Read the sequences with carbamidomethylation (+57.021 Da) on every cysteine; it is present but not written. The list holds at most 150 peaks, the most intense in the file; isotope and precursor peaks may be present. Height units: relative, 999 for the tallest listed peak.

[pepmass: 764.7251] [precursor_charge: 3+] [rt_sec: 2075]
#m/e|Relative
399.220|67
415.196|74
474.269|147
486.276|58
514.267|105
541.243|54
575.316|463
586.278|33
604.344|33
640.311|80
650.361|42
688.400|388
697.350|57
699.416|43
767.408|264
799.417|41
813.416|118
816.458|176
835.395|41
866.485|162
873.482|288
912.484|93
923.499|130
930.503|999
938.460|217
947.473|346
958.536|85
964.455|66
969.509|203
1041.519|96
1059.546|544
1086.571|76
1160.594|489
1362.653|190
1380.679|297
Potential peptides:
  [+27.9949]-LIGSPPGYVGYTEGGQLTEAVR - 45%
  LIGS[+27.9949]PPGYVGYTEGGQLTEAVR - 40%
The site of the modification is ambiguous.
Peak identities for the leading candidate:
b4 399.220
int PPGY 415.196
y4 474.269
int PPGYV 514.267
y5 575.316
y6 688.400
b8 813.416
y7 816.458
y8 873.482
b9 912.484
y9 930.503
y18-H2O^2 938.460
y18^2 947.473
b10 969.509
y10 1059.546
y11 1160.594
b13 1362.653
y13 1380.679

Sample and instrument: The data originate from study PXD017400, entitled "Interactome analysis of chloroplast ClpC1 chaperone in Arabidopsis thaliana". Organism: Arabidopsis thaliana. In vivo substrate trapping of the chloroplast chaperone CLPC1 in Arabidopsis thaliana. Rosette leaf extracts from plants expressing STREPII-tagged CLPC1 wild type or a Walker B trap mutant were affinity purified and analysed by gel-slice LC-MS/MS to find enriched interactors. Experimental condition: material: rosette leaf, StrepTactin affinity eluate. Peptides were generated by digestion with trypsin. Note that the instrument was Q Exactive.